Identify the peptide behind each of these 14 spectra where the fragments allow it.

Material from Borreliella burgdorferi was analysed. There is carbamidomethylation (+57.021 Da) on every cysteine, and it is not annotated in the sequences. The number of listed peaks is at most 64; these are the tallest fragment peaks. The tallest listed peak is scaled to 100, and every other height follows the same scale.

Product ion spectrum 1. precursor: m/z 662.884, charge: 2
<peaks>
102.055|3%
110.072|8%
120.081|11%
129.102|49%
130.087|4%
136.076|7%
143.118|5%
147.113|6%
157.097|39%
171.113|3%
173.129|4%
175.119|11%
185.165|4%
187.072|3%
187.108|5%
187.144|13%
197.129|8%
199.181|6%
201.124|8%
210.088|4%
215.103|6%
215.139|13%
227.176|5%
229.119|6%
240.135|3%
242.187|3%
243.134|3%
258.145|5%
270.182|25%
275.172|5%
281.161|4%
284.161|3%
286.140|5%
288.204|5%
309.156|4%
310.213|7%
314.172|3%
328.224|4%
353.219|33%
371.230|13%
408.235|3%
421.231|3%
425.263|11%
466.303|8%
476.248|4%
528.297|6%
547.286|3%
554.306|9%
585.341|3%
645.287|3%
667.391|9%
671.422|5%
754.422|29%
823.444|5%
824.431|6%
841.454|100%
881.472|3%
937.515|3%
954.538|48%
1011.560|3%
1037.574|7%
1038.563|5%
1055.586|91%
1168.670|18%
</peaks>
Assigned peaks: [(102.055, "imm. E"), (110.072, "imm. H"), (173.129, "internal LS-CO"), (175.119, "y1"), (187.144, "internal IT-CO"), (197.129, "internal IT-H2O"), (201.124, "internal LS"), (215.139, "internal IT"), (243.134, "internal LE"), (288.204, "y2"), (310.213, "internal ITL-H2O"), (328.224, "internal ITL"), (408.235, "y3-NH3"), (421.231, "y7²⁺"), (425.263, "y3"), (528.297, "y9²⁺"), (554.306, "y4"), (667.391, "y5"), (754.422, "y6"), (823.444, "y7-H2O"), (824.431, "y7-NH3"), (841.454, "y7"), (937.515, "y8-NH3"), (954.538, "y8"), (1037.574, "y9-H2O"), (1038.563, "y9-NH3"), (1055.586, "y9"), (1168.670, "y10")]
Top candidate: (ac)-IITLSSLEHIR via the M+1 peak
Posterior probability: 99%
Alternatives: -
Theoretical neutral mass: 1322.7558 Da
Intensity explained: 59%
Precursor neutral mass: 1323.753 Da (M+1 peak)

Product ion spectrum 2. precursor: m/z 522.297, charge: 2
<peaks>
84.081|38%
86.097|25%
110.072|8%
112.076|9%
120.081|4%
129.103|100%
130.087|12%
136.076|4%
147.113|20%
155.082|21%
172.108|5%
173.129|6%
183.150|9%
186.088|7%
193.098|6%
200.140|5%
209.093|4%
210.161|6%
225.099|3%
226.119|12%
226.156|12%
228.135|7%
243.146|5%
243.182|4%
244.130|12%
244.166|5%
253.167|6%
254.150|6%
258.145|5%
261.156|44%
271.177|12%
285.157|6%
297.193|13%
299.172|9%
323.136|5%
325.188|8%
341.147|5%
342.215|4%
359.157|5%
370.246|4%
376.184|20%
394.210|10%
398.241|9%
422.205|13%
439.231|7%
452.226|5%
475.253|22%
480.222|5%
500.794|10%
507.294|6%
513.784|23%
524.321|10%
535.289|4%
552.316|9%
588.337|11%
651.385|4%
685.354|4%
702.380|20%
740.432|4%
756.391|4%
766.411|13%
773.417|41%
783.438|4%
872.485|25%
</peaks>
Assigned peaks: none
Top candidate: no reliable match
Precursor neutral mass: 1042.579 Da

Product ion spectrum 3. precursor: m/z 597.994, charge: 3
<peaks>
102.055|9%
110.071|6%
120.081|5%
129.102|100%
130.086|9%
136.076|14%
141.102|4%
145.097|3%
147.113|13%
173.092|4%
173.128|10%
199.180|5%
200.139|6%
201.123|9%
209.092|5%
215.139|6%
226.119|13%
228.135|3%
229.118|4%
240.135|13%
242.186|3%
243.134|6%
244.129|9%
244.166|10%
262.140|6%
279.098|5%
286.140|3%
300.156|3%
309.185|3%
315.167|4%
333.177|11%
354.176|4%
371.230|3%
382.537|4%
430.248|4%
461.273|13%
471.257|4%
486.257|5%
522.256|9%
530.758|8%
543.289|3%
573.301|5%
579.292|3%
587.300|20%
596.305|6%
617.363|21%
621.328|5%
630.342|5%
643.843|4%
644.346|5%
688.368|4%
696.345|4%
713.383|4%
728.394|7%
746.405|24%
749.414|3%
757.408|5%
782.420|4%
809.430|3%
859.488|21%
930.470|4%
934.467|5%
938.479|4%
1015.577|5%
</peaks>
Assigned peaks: none
Top candidate: no peptide assigned
Precursor neutral mass: 1790.960 Da

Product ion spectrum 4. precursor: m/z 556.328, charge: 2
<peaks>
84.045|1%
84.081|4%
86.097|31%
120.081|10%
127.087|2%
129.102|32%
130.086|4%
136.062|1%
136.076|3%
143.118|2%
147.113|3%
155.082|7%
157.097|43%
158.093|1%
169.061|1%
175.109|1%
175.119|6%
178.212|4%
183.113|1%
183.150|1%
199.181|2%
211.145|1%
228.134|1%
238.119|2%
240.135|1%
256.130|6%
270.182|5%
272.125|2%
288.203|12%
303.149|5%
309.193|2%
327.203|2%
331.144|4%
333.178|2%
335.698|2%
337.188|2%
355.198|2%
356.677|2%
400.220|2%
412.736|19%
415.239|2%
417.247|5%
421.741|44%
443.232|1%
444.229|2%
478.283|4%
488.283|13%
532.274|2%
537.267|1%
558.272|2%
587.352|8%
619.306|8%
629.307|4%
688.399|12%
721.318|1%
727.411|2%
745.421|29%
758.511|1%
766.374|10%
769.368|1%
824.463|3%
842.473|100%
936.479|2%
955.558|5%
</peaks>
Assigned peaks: [(84.045, "imm. E-H2O"), (86.097, "imm. L/I"), (127.087, "internal PG-CO"), (155.082, "internal PG"), (158.093, "y1-NH3"), (175.119, "y1"), (183.150, "internal LP-CO"), (211.145, "internal LP"), (238.119, "internal PGT-H2O"), (256.130, "internal PGT"), (288.203, "y2"), (335.698, "y6-H2O²⁺"), (355.198, "internal PGTV"), (400.220, "y3-NH3"), (412.736, "y8-H2O²⁺"), (417.247, "y3"), (421.741, "y8²⁺"), (478.283, "y9²⁺"), (488.283, "y4"), (587.352, "y5"), (688.399, "y6"), (727.411, "y7-H2O"), (745.421, "y7"), (824.463, "y8-H2O"), (842.473, "y8"), (955.558, "y9")]
Top candidate: (ac)-ILPGTVAEIR via the M+1 peak
Posterior probability: 90%
Alternatives: -
Theoretical neutral mass: 1109.6445 Da
Intensity explained: 65%
Precursor neutral mass: 1110.641 Da (M+1 peak)

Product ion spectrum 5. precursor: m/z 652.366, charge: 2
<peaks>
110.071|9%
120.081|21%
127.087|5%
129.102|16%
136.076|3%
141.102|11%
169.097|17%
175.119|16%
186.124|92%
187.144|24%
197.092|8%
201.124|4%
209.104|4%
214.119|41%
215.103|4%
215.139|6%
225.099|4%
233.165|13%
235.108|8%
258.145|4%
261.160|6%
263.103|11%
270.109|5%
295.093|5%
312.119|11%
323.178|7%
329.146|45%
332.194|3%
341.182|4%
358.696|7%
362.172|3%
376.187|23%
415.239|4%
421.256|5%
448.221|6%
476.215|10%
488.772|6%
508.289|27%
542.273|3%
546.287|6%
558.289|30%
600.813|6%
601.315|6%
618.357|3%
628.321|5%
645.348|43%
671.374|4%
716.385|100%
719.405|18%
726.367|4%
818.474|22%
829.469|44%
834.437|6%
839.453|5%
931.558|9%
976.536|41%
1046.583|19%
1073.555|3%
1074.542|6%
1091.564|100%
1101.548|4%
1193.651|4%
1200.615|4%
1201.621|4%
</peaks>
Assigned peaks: none
Top candidate: unidentified
Precursor neutral mass: 1302.717 Da

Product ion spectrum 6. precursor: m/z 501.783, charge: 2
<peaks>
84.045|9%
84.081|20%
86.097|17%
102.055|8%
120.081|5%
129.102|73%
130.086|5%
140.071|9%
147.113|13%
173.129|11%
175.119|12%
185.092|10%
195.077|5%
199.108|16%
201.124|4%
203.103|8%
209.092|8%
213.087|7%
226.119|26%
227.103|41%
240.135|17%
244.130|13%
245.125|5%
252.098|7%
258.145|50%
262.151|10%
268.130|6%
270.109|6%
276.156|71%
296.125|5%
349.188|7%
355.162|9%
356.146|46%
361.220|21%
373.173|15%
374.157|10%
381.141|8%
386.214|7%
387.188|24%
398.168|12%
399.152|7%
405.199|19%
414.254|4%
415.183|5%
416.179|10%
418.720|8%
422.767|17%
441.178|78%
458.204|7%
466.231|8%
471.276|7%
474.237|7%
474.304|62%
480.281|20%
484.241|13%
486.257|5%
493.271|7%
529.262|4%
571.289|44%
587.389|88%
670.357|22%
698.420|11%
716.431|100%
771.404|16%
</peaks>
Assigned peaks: [(84.045, "imm. E-H2O"), (84.081, "imm. K-NH3"), (86.097, "imm. L/I"), (102.055, "imm. E"), (175.119, "y1"), (245.125, "y2-NH3"), (258.145, "a2"), (262.151, "y2"), (268.130, "b2-H2O"), (361.220, "y3"), (387.188, "a3"), (414.254, "y7-NH3²⁺"), (415.183, "b3"), (422.767, "y7²⁺"), (474.304, "y4"), (587.389, "y5"), (698.420, "y6-H2O"), (716.431, "y6")]
Top candidate: (ac)-DKEILVSR via the M+1 peak
Posterior probability: 90%
Alternatives: -
Theoretical neutral mass: 1000.5553 Da
Intensity explained: 38%
Precursor neutral mass: 1001.551 Da (M+1 peak)

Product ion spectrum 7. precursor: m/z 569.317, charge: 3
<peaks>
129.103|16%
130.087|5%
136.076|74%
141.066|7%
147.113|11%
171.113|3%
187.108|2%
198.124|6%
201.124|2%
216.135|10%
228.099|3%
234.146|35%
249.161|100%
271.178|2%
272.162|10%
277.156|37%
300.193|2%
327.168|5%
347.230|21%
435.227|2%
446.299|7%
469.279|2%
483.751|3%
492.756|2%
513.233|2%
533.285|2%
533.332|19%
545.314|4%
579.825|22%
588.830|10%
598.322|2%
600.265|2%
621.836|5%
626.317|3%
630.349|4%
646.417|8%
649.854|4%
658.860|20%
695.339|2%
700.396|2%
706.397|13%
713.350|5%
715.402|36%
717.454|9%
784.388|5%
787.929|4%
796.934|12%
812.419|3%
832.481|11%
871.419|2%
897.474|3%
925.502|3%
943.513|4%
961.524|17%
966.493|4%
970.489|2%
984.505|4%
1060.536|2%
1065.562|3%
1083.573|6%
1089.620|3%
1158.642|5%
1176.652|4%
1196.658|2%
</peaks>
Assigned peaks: none
Top candidate: no peptide assigned
Precursor neutral mass: 1704.929 Da

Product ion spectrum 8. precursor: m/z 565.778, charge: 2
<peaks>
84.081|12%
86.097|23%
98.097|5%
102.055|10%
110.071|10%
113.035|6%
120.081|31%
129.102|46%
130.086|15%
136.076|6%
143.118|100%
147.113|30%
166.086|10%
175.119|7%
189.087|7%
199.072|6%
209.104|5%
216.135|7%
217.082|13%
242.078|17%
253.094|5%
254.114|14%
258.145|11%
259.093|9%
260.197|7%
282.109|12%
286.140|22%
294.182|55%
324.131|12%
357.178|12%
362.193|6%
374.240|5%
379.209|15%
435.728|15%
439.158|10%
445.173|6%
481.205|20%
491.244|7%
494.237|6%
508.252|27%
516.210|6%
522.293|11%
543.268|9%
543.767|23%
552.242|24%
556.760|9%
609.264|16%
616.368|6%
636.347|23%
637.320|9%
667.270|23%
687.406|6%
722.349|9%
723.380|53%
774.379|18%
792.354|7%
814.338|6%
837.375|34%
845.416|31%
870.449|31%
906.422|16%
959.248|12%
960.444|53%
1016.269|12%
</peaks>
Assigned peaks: [(84.081, "imm. K-NH3"), (102.055, "a1"), (120.081, "imm. F"), (175.119, "y1"), (259.093, "b2"), (362.193, "y6²⁺"), (379.209, "y3"), (435.728, "y7²⁺"), (508.252, "y4"), (636.347, "y5"), (723.380, "y6"), (870.449, "y7")]
Top candidate: (ac)-SEFSKEFGR via the M+2 peak
Posterior probability: 90%
Alternatives: -
Theoretical neutral mass: 1127.5247 Da
Intensity explained: 22%
Precursor neutral mass: 1129.541 Da (M+2 peak)

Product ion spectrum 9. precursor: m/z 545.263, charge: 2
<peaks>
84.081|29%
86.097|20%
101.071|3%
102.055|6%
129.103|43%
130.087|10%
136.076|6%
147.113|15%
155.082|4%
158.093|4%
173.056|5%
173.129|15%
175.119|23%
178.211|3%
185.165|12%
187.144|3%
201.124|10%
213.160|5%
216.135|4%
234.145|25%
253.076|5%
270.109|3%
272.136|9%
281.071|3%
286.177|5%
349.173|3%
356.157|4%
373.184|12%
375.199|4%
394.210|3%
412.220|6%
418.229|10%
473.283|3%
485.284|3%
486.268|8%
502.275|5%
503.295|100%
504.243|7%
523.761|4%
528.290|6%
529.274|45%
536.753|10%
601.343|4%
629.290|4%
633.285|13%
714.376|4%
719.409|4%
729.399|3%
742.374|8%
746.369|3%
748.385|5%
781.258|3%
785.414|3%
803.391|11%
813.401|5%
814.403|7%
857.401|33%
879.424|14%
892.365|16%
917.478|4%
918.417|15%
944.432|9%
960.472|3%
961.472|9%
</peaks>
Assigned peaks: none
Top candidate: no confident match
Precursor neutral mass: 1088.511 Da

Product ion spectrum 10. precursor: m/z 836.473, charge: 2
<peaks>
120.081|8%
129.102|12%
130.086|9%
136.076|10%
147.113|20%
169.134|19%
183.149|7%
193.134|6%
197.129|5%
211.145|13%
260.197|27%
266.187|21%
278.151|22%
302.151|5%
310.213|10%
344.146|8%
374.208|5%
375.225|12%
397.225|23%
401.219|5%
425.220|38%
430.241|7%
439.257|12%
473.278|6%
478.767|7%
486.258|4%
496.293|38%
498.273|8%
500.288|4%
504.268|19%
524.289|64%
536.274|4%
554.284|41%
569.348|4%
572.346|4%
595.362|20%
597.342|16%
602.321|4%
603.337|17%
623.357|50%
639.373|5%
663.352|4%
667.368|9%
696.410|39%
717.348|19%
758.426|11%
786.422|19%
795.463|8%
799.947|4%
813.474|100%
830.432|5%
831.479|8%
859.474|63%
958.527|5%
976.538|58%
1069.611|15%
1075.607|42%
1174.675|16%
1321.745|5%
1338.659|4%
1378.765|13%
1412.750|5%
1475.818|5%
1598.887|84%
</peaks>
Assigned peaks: none
Top candidate: no reliable match
Precursor neutral mass: 1670.931 Da

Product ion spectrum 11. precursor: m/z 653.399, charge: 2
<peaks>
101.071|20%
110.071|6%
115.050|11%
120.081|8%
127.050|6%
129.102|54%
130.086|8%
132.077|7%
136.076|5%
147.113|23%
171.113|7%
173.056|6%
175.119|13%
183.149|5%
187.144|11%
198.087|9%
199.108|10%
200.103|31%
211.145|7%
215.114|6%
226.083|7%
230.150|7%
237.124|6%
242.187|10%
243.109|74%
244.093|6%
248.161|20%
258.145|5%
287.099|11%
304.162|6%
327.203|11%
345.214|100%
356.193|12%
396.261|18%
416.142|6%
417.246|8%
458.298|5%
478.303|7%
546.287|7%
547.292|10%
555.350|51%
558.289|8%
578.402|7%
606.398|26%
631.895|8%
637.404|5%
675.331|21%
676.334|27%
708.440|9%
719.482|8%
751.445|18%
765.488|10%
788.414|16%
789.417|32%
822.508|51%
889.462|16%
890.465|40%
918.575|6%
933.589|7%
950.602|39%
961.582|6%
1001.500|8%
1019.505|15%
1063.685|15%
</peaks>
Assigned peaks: [(129.102, "y1-H2O"), (130.086, "y1-NH3"), (147.113, "y1"), (230.150, "y2-H2O"), (248.161, "y2"), (327.203, "y3-H2O"), (345.214, "y3"), (396.261, "internal IKGP"), (458.298, "y4"), (555.350, "y5"), (765.488, "y7"), (822.508, "y8"), (950.602, "y9"), (1063.685, "y10")]
Top candidate: (ac)-AQ(deam)IKGPIPLPTK
Posterior probability: 90%
Alternatives: -
Theoretical neutral mass: 1304.7704 Da
Intensity explained: 40%
Precursor neutral mass: 1304.783 Da

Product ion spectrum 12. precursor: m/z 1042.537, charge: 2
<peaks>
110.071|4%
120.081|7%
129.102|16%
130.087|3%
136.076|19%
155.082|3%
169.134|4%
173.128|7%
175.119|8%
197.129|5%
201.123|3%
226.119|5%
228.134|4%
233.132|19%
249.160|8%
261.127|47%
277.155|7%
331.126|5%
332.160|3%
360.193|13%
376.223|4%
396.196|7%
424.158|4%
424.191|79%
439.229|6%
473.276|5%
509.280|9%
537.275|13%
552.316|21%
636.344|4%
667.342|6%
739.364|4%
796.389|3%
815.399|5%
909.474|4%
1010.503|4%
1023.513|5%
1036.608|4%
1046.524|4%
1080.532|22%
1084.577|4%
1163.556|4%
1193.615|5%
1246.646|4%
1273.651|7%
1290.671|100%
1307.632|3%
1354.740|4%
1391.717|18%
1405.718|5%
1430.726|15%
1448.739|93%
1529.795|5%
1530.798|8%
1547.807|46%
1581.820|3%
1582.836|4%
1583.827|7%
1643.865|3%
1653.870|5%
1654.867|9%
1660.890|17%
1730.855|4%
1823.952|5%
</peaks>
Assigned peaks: [(136.076, "imm. Y"), (175.119, "y1"), (197.129, "b2-CH4SO"), (228.134, "internal NL"), (233.132, "a2"), (249.160, "internal LY-CO"), (261.127, "b2"), (277.155, "internal LY"), (360.193, "b3-CH4SO"), (376.223, "internal YIV"), (396.196, "a3"), (424.191, "b3"), (439.229, "y3"), (473.276, "b4-CH4SO"), (509.280, "a4"), (537.275, "b4"), (552.316, "y4"), (636.344, "b5"), (667.342, "y5"), (796.389, "y6"), (909.474, "y7"), (1023.513, "y8"), (1080.532, "y9"), (1193.615, "y10"), (1273.651, "y11-NH3"), (1290.671, "y11"), (1391.717, "y12"), (1430.726, "y13-H2O"), (1448.739, "y13"), (1529.795, "y14-H2O"), (1530.798, "y14-H2O isotope"), (1547.807, "y14"), (1643.865, "y15-NH3"), (1660.890, "y15"), (1823.952, "y16")]
Top candidate: M(ox)LYIVGTPIGNLEDITYR
Posterior probability: 99%
Alternatives: -
Theoretical neutral mass: 2083.0660 Da
Intensity explained: 82%
Precursor neutral mass: 2083.059 Da

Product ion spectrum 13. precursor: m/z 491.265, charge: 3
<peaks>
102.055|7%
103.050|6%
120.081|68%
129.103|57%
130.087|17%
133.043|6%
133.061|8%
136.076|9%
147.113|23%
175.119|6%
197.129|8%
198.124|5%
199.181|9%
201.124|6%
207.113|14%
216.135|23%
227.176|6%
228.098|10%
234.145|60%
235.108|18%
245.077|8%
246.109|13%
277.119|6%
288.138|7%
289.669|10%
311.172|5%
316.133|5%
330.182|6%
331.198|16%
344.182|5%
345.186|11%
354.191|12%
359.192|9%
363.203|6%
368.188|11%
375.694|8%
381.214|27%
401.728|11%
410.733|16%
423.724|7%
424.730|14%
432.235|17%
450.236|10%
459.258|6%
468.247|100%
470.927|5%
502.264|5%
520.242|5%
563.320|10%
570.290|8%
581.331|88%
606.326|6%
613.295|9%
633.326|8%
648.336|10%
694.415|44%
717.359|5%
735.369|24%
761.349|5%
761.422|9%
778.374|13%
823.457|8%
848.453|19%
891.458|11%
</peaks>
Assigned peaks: [(102.055, "a1"), (120.081, "imm. F"), (129.103, "y1-H2O"), (130.087, "y1-NH3"), (147.113, "y1"), (199.181, "internal LL-CO"), (201.124, "internal LS"), (207.113, "internal SF-CO"), (216.135, "y2-H2O"), (227.176, "internal LL"), (234.145, "y2"), (235.108, "internal SF"), (277.119, "internal FE"), (363.203, "y3-H2O"), (381.214, "y3"), (450.236, "y4-H2O"), (468.247, "y4"), (520.242, "internal KDFE"), (563.320, "y5-H2O"), (581.331, "y5"), (648.336, "b5"), (694.415, "y6"), (823.457, "y7")]
Top candidate: (ac)-SKKDFELLSFSK via the M+1 peak
Posterior probability: 99%
Alternatives: -
Theoretical neutral mass: 1469.7766 Da
Intensity explained: 62%
Precursor neutral mass: 1470.773 Da (M+1 peak)

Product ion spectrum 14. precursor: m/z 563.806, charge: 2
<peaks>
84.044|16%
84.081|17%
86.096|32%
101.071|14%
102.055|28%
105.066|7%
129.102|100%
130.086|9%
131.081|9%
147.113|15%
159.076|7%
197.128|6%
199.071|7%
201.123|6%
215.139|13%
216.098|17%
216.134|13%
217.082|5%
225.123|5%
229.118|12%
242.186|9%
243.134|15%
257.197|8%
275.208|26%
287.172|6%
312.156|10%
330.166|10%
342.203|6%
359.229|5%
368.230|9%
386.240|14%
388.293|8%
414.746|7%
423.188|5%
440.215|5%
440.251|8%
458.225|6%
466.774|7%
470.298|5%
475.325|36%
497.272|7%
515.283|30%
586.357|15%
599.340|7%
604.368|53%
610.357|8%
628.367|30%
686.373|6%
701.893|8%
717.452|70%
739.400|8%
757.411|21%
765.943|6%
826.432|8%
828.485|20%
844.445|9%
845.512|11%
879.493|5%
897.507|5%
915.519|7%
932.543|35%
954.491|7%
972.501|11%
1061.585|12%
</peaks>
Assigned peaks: [(84.044, "imm. E-H2O"), (84.081, "imm. K-NH3"), (86.096, "imm. L/I"), (102.055, "imm. E"), (129.102, "y1-H2O"), (130.086, "y1-NH3"), (147.113, "y1"), (257.197, "y2-H2O"), (275.208, "y2"), (312.156, "internal ESL-H2O"), (330.166, "internal ESL"), (388.293, "y3"), (475.325, "y4"), (586.357, "y5-H2O"), (604.368, "y5")]
Top candidate: FLN(deam)FESLKK
Posterior probability: 85%
Alternatives: FLNFESLKK via the M+1 peak (confidence 5%)
Theoretical neutral mass: 1125.6070 Da
Intensity explained: 41%
Precursor neutral mass: 1125.597 Da